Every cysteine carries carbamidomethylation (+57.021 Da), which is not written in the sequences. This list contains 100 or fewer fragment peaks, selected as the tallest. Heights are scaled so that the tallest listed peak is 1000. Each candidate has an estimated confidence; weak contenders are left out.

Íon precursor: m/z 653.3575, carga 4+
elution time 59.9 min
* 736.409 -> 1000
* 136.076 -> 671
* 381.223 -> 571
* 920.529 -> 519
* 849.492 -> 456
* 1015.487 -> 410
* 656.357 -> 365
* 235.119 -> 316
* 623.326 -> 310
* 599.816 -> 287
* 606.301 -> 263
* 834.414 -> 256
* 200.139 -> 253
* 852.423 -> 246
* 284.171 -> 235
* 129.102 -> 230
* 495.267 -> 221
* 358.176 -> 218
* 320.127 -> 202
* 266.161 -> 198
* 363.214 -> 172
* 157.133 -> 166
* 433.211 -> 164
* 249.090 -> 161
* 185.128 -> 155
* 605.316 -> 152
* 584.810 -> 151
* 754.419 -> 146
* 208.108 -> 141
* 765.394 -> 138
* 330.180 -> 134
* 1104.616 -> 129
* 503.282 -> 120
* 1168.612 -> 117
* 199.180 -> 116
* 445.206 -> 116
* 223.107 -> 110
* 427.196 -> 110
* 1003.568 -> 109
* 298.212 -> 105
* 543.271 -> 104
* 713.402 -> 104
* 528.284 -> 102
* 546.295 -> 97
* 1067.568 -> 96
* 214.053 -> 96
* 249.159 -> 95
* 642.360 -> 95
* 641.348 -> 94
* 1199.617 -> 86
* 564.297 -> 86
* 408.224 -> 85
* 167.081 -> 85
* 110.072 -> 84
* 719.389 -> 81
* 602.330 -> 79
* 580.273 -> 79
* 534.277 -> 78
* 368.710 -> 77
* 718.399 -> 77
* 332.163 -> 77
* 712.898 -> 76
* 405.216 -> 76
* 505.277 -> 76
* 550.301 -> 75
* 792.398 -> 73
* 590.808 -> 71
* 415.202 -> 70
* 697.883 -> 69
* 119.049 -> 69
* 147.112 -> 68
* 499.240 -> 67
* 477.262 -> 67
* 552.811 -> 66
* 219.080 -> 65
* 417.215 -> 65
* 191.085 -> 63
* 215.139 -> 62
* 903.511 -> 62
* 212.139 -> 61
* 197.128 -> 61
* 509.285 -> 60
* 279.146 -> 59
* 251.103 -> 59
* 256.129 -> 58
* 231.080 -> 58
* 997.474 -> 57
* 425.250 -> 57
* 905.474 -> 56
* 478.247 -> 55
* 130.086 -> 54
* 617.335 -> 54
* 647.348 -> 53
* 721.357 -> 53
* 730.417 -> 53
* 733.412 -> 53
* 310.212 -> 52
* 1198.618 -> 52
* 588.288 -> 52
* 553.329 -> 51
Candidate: QPAKPPYSYIALITM[Oxidation]AILQNPHK
P(correct): 0.99
Mods: oxidation on M15; Molecular formula: C121H192N30O32S; Monoisotopic mass: 2609.4040 Da; Precursor mass error: -1.2 ppm; Share of listed intensity explained: 77%; Bond coverage: 13 of 22; Precursor neutral mass: 2609.401 Da
Peaks accounted for: imm. H at 110.072 | y(1)-H2O at 129.102 | y(1)-NH3 at 130.086 | imm. Y at 136.076 | y(1) at 147.112 | internal IA-CO at 157.133 | internal IA at 185.128 | internal M[Oxidation]A-CO at 191.085 | internal IT-H2O at 197.128 | internal AK at 200.139 | b(2)-H2O at 208.108 | internal IT at 215.139 | internal M[Oxidation]A at 219.080 | internal YS-CO at 223.107 | internal TM[Oxidation]-H2O at 231.080 | internal PH at 235.119 | internal TM[Oxidation] at 249.090 | internal YS at 251.103 | y(2)-H2O at 266.161 | b(3)-H2O at 279.146 | y(2) at 284.171 | internal IAL at 298.212 | internal TM[Oxidation]A at 320.127 | internal M[Oxidation]AI at 332.163 | internal PPY at 358.176 | y(3)-H2O at 363.214 | y(6)²⁺ at 368.710 | y(3) at 381.223 | b(4)-NH3 at 408.224 | b(4) at 425.250 | internal ITM[Oxidation]A at 433.211 | internal PPYS at 445.206 | y(4) at 495.267 | b(5)-NH3 at 505.277 | y(10)-CH4SO²⁺ at 552.811 | b(10)-H2O²⁺ at 564.297 | y(10)²⁺ at 584.810 | b(11)-H2O²⁺ at 599.816 | b(6)-NH3 at 602.330 | y(5)-NH3 at 606.301 | y(5) at 623.326 | y(11)²⁺ at 641.348 | b(12)-H2O²⁺ at 656.357 | b(13)-H2O²⁺ at 712.898 | b(13)-H2O²⁺ 13C at 713.402 | y(6)-NH3 at 719.389 | internal PPYSYI at 721.357 | y(13)²⁺ at 733.412 | y(6) at 736.409 | b(7)-NH3 at 765.394 | y(7) at 849.492 | b(8)-NH3 at 852.423 | y(8)-NH3 at 903.511 | y(8) at 920.529 | y(9)-CH4SO at 1003.568 | b(9)-NH3 at 1015.487 | y(9) at 1067.568 | y(10)-CH4SO at 1104.616 | y(10) at 1168.612 | b(11)-H2O at 1198.618 | b(11)-NH3 at 1199.617

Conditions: This one is from Homo sapiens. Protein cleavage by trypsin. The spectra were recorded with HCD fragmentation.